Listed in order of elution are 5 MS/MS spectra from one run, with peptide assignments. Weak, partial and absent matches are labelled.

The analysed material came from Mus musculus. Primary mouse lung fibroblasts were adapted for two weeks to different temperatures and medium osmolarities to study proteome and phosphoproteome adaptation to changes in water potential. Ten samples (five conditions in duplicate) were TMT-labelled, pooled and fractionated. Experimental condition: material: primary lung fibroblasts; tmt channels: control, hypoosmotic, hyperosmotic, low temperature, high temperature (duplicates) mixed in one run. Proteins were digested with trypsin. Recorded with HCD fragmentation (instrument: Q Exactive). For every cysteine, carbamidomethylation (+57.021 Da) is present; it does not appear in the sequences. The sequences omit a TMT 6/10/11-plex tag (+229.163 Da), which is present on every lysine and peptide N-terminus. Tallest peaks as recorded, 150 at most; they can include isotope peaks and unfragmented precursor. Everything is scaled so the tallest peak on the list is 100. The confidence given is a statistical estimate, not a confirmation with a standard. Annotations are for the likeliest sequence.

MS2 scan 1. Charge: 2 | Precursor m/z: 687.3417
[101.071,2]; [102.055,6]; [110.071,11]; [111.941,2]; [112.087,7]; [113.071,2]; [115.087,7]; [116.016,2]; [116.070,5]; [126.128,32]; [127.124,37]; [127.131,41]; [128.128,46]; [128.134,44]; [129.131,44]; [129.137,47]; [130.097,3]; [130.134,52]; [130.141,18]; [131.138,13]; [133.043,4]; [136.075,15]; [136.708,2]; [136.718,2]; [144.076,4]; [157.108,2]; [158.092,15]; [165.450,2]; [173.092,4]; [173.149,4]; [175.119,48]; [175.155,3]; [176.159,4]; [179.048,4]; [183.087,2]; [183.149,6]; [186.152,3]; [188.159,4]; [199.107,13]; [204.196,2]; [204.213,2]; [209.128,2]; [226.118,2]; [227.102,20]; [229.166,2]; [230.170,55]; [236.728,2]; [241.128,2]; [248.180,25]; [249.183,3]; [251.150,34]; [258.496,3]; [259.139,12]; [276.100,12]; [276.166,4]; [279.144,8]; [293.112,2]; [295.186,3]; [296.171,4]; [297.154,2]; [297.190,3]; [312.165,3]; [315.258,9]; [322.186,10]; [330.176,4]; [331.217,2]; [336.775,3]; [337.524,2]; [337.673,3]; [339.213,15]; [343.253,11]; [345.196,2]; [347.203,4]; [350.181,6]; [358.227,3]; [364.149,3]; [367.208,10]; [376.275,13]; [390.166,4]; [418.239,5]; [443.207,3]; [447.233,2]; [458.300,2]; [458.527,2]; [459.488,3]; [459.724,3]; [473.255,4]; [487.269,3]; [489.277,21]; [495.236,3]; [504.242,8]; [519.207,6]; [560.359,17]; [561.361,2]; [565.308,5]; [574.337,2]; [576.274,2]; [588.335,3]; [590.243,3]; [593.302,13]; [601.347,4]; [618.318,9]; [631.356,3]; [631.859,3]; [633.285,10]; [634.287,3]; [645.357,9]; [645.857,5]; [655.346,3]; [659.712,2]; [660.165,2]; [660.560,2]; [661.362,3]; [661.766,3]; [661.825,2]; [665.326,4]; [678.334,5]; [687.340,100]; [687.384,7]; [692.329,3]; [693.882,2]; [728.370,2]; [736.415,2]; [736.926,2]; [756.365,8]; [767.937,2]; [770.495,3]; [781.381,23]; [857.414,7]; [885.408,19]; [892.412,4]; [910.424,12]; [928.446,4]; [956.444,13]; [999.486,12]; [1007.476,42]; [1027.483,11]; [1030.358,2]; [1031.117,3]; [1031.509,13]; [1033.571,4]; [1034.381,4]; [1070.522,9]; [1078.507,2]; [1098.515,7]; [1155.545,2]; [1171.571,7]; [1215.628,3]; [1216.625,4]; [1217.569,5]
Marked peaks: 175.119 (y1), 276.166 (y2), 489.277 (y4), 618.318 (y5), 756.365 (b4), 885.408 (b5), 1098.515 (b7), 157.108 (y1-H2O), 158.092 (y1-NH3), 259.139 (y2-NH3), 728.370 (a4), 857.414 (a5), 1070.522 (a7), 678.334 (p-H2O++), 687.340 (p++), 102.055 (Imm-E), 112.087 (Imm-R-NH3), 230.170 (intact tag), 126.128 (reporter), 127.124 (reporter), 127.131 (reporter), 128.128 (reporter), 128.134 (reporter), 129.131 (reporter), 129.137 (reporter), 130.134 (reporter), 130.141 (reporter), 131.138 (reporter)
Peptide: M(ox)TMFENVTR
Certainty: 25%
Competing matches: MTM(ox)FENVTR (confidence 5%); another sequence or form (confidence 70%)
Localization is not certain.

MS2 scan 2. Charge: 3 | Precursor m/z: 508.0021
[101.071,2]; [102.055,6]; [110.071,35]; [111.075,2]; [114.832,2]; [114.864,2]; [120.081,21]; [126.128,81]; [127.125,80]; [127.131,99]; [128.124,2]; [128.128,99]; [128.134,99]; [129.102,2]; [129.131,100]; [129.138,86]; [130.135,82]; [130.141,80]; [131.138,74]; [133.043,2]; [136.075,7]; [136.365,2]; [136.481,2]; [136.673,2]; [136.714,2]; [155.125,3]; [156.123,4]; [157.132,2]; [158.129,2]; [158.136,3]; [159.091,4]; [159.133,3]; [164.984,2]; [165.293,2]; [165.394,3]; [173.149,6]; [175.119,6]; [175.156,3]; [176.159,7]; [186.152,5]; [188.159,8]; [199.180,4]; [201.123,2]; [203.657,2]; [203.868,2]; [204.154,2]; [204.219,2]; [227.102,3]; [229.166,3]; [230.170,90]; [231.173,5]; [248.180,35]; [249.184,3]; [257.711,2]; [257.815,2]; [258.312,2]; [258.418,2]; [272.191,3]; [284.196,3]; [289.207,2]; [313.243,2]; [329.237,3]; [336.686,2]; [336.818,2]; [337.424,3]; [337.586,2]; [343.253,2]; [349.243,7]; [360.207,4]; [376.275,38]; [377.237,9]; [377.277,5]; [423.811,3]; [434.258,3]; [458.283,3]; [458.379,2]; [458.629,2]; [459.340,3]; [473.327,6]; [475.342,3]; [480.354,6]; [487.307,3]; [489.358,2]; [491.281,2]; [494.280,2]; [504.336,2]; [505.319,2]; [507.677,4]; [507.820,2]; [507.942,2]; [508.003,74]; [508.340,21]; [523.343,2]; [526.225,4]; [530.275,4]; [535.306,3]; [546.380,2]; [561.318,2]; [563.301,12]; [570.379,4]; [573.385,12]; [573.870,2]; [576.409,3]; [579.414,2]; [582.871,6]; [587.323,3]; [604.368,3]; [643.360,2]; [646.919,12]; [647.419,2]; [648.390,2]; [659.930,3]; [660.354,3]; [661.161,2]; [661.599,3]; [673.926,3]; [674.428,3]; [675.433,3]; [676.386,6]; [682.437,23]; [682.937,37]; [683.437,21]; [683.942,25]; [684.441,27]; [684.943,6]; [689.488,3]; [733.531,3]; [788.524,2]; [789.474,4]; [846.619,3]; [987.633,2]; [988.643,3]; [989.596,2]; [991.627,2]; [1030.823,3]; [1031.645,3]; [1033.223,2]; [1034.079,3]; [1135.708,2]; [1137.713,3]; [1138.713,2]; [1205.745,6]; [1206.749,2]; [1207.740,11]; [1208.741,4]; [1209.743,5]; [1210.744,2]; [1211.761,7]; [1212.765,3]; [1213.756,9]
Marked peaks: 376.275 (y1), 733.531 (y2), 846.619 (y3), 423.811 (y3++), 573.385 (y6++), 377.237 (b1), 676.386 (b4), 789.474 (b5), 573.870 (b6++), 349.243 (a1), 648.390 (a4), 508.003 (p+++), 102.055 (Imm-E), 120.081 (Imm-F), 230.170 (intact tag), 126.128 (reporter), 127.125 (reporter), 127.131 (reporter), 128.124 (reporter), 128.128 (reporter), 128.134 (reporter), 129.131 (reporter), 129.138 (reporter), 130.135 (reporter), 130.141 (reporter), 131.138 (reporter), 231.173 (intact tag 13C), 377.277 (y1 13C), 508.340 (p+++ 13C)
Peptide: FVEAIKK
Certainty: 55%
Competing matches: another sequence or form (confidence 45%)

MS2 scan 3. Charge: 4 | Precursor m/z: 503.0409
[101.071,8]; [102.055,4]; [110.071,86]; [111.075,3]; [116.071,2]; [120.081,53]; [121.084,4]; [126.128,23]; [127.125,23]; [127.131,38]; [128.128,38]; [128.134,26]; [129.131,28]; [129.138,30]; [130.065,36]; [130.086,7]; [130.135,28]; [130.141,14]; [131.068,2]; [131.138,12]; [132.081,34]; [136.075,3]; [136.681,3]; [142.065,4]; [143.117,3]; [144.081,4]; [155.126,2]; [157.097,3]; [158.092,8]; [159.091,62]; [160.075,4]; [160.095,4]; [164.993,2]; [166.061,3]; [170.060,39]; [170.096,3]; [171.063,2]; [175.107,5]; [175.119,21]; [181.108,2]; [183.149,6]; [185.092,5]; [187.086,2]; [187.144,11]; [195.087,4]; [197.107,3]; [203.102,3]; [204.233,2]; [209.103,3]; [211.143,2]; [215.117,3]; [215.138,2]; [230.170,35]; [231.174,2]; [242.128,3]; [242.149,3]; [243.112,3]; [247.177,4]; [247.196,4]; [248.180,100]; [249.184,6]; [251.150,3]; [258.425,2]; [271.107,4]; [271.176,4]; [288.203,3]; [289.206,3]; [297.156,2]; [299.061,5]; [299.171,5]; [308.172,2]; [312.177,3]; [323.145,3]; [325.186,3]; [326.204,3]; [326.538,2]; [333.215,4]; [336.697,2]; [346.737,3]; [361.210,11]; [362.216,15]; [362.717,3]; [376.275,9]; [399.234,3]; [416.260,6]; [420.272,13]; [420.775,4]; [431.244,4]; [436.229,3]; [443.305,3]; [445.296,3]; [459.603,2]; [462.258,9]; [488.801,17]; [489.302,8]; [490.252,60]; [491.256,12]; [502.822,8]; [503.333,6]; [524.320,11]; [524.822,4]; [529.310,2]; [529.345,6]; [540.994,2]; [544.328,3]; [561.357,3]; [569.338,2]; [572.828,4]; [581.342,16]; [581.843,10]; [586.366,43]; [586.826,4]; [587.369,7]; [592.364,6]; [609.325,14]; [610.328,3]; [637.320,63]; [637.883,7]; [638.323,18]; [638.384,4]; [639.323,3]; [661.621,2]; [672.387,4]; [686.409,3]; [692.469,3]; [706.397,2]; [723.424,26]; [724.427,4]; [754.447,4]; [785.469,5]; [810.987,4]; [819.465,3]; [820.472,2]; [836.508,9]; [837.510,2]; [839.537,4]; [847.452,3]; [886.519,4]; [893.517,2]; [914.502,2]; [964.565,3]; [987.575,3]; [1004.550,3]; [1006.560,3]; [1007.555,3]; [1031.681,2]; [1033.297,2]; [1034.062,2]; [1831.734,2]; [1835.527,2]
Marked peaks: 175.119 (y1), 288.203 (y2), 416.260 (y3), 529.345 (y4), 586.366 (y5), 723.424 (y6), 362.216 (y6++), 836.508 (y7), 964.565 (y8), 158.092 (y1-NH3), 271.176 (y2-NH3), 399.234 (y3-NH3), 569.338 (y5-NH3), 706.397 (y6-NH3), 299.171 (int. GLQ), 308.172 (int. LHG), 436.229 (int. QLHG), 101.071 (Imm-Q), 110.071 (Imm-H), 159.091 (Imm-W), 230.170 (intact tag), 126.128 (reporter), 127.125 (reporter), 127.131 (reporter), 128.128 (reporter), 128.134 (reporter), 129.131 (reporter), 129.138 (reporter), 130.135 (reporter), 130.141 (reporter), 131.138 (reporter), 111.075 (Imm-H 13C), 160.095 (Imm-W 13C), 231.174 (intact tag 13C), 362.717 (y6++ 13C), 587.369 (y5 13C), 724.427 (y6 13C), 837.510 (y7 13C)
Peptide: WTTLNSLQLHGLQLR
Certainty: 98%

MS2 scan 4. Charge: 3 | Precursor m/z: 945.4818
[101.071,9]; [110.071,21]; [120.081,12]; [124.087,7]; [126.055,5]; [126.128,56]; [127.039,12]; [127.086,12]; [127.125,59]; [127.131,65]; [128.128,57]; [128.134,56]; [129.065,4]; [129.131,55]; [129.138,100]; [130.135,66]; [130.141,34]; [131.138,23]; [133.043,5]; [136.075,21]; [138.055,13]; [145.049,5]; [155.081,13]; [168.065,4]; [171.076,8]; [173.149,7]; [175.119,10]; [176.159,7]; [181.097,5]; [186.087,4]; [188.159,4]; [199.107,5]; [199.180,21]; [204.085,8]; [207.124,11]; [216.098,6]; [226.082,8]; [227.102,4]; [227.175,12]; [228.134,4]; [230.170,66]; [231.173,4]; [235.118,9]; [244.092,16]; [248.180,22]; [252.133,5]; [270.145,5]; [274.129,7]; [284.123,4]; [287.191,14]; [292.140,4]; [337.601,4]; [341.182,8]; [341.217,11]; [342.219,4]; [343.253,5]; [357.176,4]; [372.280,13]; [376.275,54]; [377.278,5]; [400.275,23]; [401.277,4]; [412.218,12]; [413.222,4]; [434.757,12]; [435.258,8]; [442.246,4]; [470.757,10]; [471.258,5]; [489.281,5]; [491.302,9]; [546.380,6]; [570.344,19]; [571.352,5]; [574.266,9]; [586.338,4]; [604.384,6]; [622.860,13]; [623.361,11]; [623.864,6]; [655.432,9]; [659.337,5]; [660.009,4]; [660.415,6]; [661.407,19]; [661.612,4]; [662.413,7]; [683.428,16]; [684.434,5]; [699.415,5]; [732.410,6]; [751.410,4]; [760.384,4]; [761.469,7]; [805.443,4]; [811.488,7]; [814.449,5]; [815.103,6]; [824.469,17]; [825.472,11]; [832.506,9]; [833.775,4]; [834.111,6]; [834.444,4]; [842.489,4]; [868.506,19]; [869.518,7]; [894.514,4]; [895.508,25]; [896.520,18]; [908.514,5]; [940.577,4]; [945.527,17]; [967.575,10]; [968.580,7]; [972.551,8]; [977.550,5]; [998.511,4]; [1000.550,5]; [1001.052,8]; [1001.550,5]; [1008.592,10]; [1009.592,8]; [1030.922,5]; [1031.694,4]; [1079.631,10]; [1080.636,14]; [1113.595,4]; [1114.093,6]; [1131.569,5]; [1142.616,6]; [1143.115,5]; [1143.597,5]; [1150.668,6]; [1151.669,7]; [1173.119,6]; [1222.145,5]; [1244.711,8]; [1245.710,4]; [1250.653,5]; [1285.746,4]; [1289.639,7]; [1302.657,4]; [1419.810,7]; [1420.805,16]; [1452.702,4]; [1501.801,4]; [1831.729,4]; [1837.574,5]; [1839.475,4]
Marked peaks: 376.275 (y1), 546.380 (y3), 660.415 (y4), 761.469 (y5), 832.506 (y6), 343.253 (b1), 586.338 (b3), 699.415 (b4), 814.449 (b5), 1131.569 (b8), 1289.639 (b10), 1452.702 (b11), 101.071 (Imm-Q), 133.043 (Imm-C(cam)), 136.075 (Imm-Y), 230.170 (intact tag), 126.128 (reporter), 127.125 (reporter), 127.131 (reporter), 128.128 (reporter), 128.134 (reporter), 129.131 (reporter), 129.138 (reporter), 130.135 (reporter), 130.141 (reporter), 131.138 (reporter), 231.173 (intact tag 13C), 377.278 (y1 13C)
Peptide: IQDLDTTDTGYYQCVATNGLK
Certainty: 90%

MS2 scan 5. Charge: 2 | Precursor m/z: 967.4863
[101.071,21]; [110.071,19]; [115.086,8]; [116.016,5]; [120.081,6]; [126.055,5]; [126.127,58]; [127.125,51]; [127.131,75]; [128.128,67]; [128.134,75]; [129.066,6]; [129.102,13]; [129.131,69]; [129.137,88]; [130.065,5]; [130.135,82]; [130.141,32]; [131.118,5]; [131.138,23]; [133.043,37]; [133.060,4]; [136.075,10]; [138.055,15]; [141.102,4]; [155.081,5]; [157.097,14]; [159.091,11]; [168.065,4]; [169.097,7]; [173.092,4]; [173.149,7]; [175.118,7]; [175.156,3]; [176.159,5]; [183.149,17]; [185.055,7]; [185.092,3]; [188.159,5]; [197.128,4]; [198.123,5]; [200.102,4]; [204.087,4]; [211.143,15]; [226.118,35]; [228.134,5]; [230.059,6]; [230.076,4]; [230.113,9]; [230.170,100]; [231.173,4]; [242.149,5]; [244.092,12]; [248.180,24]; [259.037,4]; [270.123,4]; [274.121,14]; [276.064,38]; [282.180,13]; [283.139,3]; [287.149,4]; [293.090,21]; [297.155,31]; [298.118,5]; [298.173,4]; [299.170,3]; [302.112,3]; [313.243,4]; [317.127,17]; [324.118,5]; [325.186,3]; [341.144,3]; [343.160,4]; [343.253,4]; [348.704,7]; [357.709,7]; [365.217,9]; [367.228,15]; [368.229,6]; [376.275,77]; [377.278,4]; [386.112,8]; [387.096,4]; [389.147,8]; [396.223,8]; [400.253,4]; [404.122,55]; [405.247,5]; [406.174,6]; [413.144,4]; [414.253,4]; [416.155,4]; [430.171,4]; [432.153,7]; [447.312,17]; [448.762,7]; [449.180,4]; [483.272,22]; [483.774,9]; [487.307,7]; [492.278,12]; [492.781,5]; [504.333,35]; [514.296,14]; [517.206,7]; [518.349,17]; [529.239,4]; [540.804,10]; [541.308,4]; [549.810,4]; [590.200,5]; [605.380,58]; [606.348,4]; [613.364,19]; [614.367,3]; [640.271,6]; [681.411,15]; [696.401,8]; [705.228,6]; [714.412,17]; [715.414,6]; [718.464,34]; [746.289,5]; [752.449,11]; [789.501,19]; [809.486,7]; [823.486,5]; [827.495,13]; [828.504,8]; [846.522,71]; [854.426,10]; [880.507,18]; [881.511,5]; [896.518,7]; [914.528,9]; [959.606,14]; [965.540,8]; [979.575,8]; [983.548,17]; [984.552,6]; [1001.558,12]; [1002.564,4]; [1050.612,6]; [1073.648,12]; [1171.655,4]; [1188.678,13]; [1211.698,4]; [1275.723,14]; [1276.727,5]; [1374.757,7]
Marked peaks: none
Peptide: not identified